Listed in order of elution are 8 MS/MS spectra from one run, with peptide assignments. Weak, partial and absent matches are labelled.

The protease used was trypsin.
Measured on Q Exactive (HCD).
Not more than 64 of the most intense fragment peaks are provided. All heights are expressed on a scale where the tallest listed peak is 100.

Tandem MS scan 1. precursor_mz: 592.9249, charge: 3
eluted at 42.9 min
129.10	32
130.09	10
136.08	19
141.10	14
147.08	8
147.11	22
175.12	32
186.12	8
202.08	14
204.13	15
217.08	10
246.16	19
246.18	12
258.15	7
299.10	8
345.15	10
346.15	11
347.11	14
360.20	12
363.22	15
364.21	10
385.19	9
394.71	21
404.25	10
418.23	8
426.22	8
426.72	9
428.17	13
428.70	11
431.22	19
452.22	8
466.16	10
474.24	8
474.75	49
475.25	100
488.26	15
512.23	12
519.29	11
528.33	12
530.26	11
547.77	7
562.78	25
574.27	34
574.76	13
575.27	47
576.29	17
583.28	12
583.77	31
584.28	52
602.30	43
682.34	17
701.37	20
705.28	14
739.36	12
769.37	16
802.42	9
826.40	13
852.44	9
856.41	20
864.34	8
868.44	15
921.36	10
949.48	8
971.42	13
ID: [Carbamidomethyl]-KQM[Oxidation]DETDSSYDKEK
Match confidence: 65%
Also possible: K[Carbamidomethyl]QM[Oxidation]DETDSSYDKEK (prob. 20%)
Same sequence; the site is what is uncertain.
Ions assigned, assuming the first: y1 = 147.11; y3 = 404.25; y5 = 682.34; y6 = 769.37; y6^2+ = 385.19; y7 = 856.41; y7^2+ = 428.70; y8 = 971.42; b1 = 186.12; b5 = 705.28; b7 = 921.36; y1-18 = 129.10; y1-17 = 130.09; y2-18 = 258.15; imm(Y) = 136.08

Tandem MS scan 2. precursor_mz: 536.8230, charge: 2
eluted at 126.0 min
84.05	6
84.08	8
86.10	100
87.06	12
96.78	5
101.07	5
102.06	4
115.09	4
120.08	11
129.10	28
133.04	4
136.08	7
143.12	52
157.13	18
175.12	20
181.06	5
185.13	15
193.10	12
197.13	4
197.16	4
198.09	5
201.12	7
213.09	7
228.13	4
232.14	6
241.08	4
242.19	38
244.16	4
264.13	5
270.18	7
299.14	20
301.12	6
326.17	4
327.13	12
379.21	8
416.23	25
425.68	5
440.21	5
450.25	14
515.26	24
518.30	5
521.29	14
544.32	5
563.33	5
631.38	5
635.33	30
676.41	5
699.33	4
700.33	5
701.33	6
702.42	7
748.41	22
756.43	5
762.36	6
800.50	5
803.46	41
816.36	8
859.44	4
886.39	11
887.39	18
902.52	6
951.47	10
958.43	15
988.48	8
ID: [Carbamidomethyl]-LVTALITER
Match confidence: 65%
Ions assigned: y1 = 175.12; y4 = 518.30; y5 = 631.38; y6 = 702.42; y7 = 803.46; y8 = 902.52; b2 = 270.18; a1 = 143.12; a2 = 242.19; imm(E-18) = 84.05; imm(L/I) = 86.10; imm(E) = 102.06

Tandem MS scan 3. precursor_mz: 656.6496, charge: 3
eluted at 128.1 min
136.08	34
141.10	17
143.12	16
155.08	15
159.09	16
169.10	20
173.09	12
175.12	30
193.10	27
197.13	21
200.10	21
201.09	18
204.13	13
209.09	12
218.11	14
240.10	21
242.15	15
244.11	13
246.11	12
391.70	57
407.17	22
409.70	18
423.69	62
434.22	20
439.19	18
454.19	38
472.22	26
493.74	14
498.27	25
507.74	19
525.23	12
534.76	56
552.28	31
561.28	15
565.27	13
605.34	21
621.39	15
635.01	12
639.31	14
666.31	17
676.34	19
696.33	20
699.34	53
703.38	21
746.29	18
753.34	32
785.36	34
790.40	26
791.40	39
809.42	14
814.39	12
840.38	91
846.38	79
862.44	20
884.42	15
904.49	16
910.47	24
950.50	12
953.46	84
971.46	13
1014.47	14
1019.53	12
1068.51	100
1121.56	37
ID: ATHEIFM[Oxidation]PALSSTMTEGK picked at isotope +1
Match confidence: 99%
Formula: C84H135N21O29S2
Bonds covered: 13 of 17
Ions assigned: y2 = 204.13; y4 = 434.22; y5 = 565.27; y6 = 666.31; y7 = 753.34; y8 = 840.38; y9 = 953.46; y11 = 1121.56; y11^2+ = 561.28; b2 = 173.09; b4 = 439.19; b5 = 552.28; b6 = 699.34; b7 = 846.38; b7^2+ = 423.69; b8^2+ = 472.22; b9 = 1014.47; b9^2+ = 507.74; b2-18 = 155.08

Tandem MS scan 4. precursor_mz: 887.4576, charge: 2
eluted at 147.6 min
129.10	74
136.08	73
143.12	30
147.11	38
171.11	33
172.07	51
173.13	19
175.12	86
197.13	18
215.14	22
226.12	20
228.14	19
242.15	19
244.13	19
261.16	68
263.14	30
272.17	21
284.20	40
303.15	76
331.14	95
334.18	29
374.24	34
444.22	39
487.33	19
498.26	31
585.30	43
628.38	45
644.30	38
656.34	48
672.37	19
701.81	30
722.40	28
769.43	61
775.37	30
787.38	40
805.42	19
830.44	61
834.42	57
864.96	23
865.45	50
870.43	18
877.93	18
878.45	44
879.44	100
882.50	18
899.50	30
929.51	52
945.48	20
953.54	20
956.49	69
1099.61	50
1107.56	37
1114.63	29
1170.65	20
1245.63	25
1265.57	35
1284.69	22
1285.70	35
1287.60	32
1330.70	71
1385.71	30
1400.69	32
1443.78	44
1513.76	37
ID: [Carbamidomethyl]-SWITDNERVEILNK
Match confidence: 65%
Ions assigned: y1 = 147.11; y2 = 261.16; y3 = 374.24; y4 = 487.33; y9 = 1114.63; y11 = 1330.70; y12 = 1443.78; y12^2+ = 722.40; b2 = 331.14; b3 = 444.22; b10 = 1287.60; b10^2+ = 644.30; b11 = 1400.69; b12 = 1513.76; y1-18 = 129.10; y2-17 = 244.13; a2 = 303.15; p-18^2+ = 878.45

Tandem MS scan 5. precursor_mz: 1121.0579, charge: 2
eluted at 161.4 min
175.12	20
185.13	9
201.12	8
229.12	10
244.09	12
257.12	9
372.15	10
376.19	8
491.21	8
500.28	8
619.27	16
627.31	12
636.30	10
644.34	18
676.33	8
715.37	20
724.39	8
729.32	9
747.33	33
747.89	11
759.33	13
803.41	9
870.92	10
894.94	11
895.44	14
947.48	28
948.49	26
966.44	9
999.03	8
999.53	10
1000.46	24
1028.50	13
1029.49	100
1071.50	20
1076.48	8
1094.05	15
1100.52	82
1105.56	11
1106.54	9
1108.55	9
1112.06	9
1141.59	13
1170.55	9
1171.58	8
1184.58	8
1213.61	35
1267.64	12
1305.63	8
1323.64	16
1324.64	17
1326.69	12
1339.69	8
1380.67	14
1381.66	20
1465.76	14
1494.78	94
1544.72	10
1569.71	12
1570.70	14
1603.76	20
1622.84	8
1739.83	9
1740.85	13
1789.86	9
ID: DLFDQQPALIAPGGNAYTH[Carbamidomethyl]R
Match confidence: 65%
Ions assigned: y1 = 175.12; y9 = 1029.49; y10 = 1100.52; y11 = 1213.61; y12 = 1326.69; y14 = 1494.78; y14^2+ = 747.89; y15 = 1622.84; b2 = 229.12; b3 = 376.19; b4 = 491.21; b5 = 619.27; b6 = 747.33; b9 = 1028.50; b10 = 1141.59; y15-17^2+ = 803.41; b6-18 = 729.32; a2 = 201.12; p-18^2+ = 1112.06; internal AL = 185.13; internal DQ = 244.09; internal QQ = 257.12; internal DQQ = 372.15

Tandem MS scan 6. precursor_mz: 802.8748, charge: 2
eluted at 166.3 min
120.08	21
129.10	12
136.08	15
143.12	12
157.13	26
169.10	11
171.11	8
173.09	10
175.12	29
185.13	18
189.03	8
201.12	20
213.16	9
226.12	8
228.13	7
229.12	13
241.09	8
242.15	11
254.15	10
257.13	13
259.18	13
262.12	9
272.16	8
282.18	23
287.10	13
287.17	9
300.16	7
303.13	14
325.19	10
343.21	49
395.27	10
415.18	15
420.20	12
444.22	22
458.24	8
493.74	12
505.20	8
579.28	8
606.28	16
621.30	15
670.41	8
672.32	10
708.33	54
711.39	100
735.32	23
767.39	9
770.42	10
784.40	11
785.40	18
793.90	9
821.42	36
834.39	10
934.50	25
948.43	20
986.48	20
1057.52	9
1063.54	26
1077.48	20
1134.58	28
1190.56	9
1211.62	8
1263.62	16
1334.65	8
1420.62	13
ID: AIDDLQDVEWM[Carbamidomethyl]GR
Match confidence: 75%
Ions assigned: y1 = 175.12; y3 = 420.20; y4 = 606.28; y5 = 735.32; y6 = 834.39; y8 = 1077.48; y9 = 1190.56; y11 = 1420.62; b2 = 185.13; b3 = 300.16; b4 = 415.18; a2 = 157.13; a3 = 272.16

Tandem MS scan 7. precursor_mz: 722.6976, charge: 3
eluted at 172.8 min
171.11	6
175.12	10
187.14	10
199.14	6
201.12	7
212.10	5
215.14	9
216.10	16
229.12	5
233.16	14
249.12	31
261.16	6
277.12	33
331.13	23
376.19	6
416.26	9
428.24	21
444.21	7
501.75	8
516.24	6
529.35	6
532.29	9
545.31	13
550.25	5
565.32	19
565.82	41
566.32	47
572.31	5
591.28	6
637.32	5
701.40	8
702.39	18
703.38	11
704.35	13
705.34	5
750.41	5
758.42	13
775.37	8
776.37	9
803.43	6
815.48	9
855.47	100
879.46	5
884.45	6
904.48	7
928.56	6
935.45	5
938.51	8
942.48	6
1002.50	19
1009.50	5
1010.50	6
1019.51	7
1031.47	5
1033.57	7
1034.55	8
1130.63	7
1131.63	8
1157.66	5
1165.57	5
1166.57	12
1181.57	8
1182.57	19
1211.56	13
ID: SEEIFAAAQTLM[Oxidation]PGGVSSPVR picked at isotope +3
Match confidence: 75%
Also possible: SEEIFAAAQ[Deamidated]TLM[Oxidation]PGGVSSPVR picked at isotope +2 (prob. 15%)
Deamidation and a 13C precursor both add about 1 Da.
Ions assigned, assuming the first: y1 = 175.12; y5 = 545.31; y8 = 758.42; y9 = 855.47; y9^2+ = 428.24; y10 = 1002.50; y10^2+ = 501.75; y10-64 = 938.51; b10-17 = 1031.47; internal PGG = 212.10

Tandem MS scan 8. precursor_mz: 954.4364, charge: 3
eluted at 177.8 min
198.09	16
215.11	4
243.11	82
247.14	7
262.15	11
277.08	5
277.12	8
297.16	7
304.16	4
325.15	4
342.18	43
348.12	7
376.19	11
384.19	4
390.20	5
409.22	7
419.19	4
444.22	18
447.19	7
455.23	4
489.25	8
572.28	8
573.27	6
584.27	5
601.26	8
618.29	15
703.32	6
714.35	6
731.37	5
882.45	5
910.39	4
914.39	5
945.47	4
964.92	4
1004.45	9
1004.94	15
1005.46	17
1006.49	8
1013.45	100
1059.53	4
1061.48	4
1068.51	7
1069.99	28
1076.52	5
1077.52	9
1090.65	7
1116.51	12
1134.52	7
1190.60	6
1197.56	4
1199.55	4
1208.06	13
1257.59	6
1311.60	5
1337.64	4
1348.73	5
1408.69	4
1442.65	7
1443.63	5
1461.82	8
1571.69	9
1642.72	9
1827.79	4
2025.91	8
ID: TTDVTGQITAFTADDGTNVEMVM[Oxidation]PGDR picked at isotope +3
Match confidence: 25%
Also possible: TTDVTGQITAFTADDGTNVEM[Oxidation]VMPGDR picked at isotope +3 (prob. 20%)
Same sequence; the site is what is uncertain.
Ions assigned, assuming the first: y4 = 444.22; b7 = 703.32; y12-64 = 1257.59